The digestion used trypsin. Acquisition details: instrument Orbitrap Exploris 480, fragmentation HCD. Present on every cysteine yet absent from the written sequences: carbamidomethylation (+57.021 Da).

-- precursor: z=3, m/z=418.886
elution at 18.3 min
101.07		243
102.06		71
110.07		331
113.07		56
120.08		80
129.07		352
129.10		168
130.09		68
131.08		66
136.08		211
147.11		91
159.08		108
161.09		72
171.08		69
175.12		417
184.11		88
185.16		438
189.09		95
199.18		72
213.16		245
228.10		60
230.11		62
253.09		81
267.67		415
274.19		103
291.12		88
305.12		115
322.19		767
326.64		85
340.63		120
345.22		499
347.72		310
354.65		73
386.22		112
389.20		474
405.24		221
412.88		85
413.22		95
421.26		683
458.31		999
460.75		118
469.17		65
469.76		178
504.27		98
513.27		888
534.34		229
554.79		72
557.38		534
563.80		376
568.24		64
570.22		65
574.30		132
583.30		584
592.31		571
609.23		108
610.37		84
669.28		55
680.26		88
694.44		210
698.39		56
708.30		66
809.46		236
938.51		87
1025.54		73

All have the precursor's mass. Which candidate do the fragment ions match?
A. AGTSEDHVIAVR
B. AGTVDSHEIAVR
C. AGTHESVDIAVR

Answer: A, AGTSEDHVIAVR. Matched b and y ions: 17 for A, 10 for B and 10 for C.

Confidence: firm, 99%
Explained peaks: y1 +R 175.12, y2 +V 274.19, y3 +A 345.22, y4 +I 458.31, y5 +V 557.38, y6 +H 694.44, y6 2+ 347.72, y7 +D 809.46, y7 2+ 405.24, y8 +E 938.51, y8 2+ 469.76, y9 +S 1025.54, y9 2+ 513.27, y10 2+ +T 563.80, y11 2+ +G 592.31, b2 +AG 129.07, b3 +T 230.11, y8-H2O 2+ 460.75, y9-H2O 2+ 504.27, y10-H2O 2+ 554.79, y11-H2O 2+ 583.30, b7-H2O 680.26, b7-H2O 2+ 340.63, a2 101.07, precursor-H2O 3+ 412.88, int(GT-CO) 131.08, int(GT) 159.08, int(TS-CO) 161.09, int(TS-H2O) 171.08, int(VI-CO) 185.16, int(TS) 189.09, int(VI) 213.16, int(DH) 253.09, int(HVIA) 421.26, int(SEDH) 469.17, imm(E) 102.06, imm(H) 110.07, precursor-H2O 3+ isotope 413.22